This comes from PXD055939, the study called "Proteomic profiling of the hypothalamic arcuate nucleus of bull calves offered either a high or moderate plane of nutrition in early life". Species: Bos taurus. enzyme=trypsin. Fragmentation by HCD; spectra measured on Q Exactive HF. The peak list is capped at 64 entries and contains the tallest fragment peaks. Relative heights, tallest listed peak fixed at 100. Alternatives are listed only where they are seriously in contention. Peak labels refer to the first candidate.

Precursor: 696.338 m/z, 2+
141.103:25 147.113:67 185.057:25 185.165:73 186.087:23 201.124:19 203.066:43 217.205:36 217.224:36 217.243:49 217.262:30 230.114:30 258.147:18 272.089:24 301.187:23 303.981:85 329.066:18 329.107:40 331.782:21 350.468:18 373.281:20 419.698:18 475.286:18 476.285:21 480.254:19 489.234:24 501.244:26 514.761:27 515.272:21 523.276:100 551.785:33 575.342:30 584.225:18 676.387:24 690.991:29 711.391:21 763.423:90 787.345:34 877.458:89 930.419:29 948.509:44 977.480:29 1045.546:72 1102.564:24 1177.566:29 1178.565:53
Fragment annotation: 147.113 is y1, 373.281 is y3, 575.342 is y5, 676.387 is y6, 763.423 is y7, 877.458 is y8, 948.509 is y9, 1045.546 is y10, 523.276 is y10^2, 1102.564 is y11, 551.785 is y11^2, 203.066 is b2, 514.761 is y10-NH3^2, 185.057 is b2-H2O, 272.089 is b3-H2O, 329.107 is b4-H2O, 186.087 is internal-AN
Call: DSSGPANSTSDLLK
How sure: very high, 99%
Mods: none | Intensity explained: 47% | Bond coverage: 10 of 13 | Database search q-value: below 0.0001 | Species: Bos taurus